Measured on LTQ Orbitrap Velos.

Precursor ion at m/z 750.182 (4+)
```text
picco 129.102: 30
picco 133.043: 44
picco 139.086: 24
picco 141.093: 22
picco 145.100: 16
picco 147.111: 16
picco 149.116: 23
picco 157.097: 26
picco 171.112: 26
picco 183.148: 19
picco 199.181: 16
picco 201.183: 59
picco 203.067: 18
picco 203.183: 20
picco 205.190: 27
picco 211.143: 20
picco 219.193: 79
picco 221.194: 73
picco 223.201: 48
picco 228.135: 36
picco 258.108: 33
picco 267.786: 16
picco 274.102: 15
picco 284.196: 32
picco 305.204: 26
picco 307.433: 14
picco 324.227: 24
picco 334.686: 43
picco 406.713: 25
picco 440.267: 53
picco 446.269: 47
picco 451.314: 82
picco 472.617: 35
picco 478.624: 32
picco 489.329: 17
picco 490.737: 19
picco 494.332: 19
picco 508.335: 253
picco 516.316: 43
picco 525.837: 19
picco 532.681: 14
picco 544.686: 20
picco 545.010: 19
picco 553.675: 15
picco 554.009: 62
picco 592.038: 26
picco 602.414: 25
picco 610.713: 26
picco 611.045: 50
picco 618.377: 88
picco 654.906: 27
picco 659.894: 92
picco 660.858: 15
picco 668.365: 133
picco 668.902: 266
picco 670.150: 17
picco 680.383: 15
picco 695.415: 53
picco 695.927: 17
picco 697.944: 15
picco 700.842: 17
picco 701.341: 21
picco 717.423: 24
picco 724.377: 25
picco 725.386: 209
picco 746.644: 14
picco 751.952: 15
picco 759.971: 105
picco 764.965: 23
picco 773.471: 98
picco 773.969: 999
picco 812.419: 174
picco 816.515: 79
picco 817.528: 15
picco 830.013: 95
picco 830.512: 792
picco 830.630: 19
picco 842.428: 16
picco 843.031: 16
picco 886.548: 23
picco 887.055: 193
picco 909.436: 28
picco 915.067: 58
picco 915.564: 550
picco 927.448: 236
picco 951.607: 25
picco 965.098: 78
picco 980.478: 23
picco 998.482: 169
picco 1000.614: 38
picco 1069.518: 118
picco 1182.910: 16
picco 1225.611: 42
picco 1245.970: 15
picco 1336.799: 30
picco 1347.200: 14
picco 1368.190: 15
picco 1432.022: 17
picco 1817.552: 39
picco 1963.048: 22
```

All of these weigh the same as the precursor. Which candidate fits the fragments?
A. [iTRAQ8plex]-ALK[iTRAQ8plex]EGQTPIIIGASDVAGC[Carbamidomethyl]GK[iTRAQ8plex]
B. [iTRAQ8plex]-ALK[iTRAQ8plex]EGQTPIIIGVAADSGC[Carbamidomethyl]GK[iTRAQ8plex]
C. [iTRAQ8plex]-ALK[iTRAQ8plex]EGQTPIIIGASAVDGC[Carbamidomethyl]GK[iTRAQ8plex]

Option B, [iTRAQ8plex]-ALK[iTRAQ8plex]EGQTPIIIGVAADSGC[Carbamidomethyl]GK[iTRAQ8plex].

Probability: 99%
Fragment ions: 129.102: int GV-CO, 133.043: imm. C(cam), 157.097: int GV, 171.112: int IG, 183.148: int PI-CO, 203.067: int DS, 211.143: int PI, 228.135: int GVA, 258.108: int AAD, 274.102: int ADS, 284.196: int IIG, 324.227: int PII, 334.686: y(3)²⁺, 406.713: y(5)²⁺, 451.314: y(1), 489.329: b(2), 490.737: y(7)-H2O²⁺, 494.332: int PIIIG, 508.335: y(2), 525.837: b(4)²⁺, 618.377: b(6)²⁺, 659.894: b(7)-H2O²⁺, 668.365: y(3), 668.902: b(7)²⁺, 717.423: b(8)²⁺, 725.386: y(4), 764.965: b(9)-H2O²⁺, 773.969: b(9)²⁺, 812.419: y(5), 830.512: b(10)²⁺, 887.055: b(11)²⁺, 909.436: y(6)-H2O, 915.564: b(12)²⁺, 927.448: y(6), 965.098: b(13)²⁺, 980.478: y(7)-H2O, 998.482: y(7), 1000.614: b(14)²⁺, 1069.518: y(8), 1225.611: y(10), 1336.799: b(7)